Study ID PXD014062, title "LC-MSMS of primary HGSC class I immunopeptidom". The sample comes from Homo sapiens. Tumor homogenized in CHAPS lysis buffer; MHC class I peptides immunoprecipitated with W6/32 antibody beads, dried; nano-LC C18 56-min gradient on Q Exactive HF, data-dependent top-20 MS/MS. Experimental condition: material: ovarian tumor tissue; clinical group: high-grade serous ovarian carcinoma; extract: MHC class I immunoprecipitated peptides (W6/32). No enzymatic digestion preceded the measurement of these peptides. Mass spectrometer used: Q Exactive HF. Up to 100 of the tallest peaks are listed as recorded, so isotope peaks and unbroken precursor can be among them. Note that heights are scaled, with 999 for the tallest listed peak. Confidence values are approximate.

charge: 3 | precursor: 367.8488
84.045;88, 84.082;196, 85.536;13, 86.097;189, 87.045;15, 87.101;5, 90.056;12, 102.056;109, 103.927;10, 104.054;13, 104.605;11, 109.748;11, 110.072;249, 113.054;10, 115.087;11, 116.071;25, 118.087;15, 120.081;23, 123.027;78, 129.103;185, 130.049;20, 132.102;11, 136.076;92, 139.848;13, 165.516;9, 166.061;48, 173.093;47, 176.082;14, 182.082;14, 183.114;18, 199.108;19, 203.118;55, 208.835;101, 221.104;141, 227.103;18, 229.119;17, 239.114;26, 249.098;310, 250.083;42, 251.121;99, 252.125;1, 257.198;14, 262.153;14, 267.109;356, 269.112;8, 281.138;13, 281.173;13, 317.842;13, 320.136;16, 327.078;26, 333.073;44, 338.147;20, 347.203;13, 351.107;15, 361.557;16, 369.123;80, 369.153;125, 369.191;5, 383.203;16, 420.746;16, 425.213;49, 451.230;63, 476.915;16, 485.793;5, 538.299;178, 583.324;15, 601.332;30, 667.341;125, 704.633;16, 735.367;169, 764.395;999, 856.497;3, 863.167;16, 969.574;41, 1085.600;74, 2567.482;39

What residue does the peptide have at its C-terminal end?
Y, tyrosine.

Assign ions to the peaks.
y1 182.08
y2 269.11
y3 425.21
y4 538.30
y5 667.34
y6 764.40
y7++ 451.23
b3 338.15
b3-H2O 320.14
a2 173.09
int(PE-CO) 199.11
int(PE) 227.10
int(EH-CO) 239.11
int(EH-H2O) 249.10
int(EH) 267.11
int(PELRS) 583.32
imm(E-H2O) 84.05
imm(L/I) 86.10
imm(E) 102.06
imm(H) 110.07
imm(Y) 136.08
imm(L/I) 13C 87.10

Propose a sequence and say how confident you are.
AEHPELRSY (near certain)

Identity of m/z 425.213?
m/z 425.213, ion y3, the last 3 residues (RSY), charge 1+.

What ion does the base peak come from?
That's y6 at m/z 764.395, in other words the last 6 residues (PELRSY), charge 1+.

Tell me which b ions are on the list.
b3.

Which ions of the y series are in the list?
y1, y2, y3, y4, y5, y6 and y7.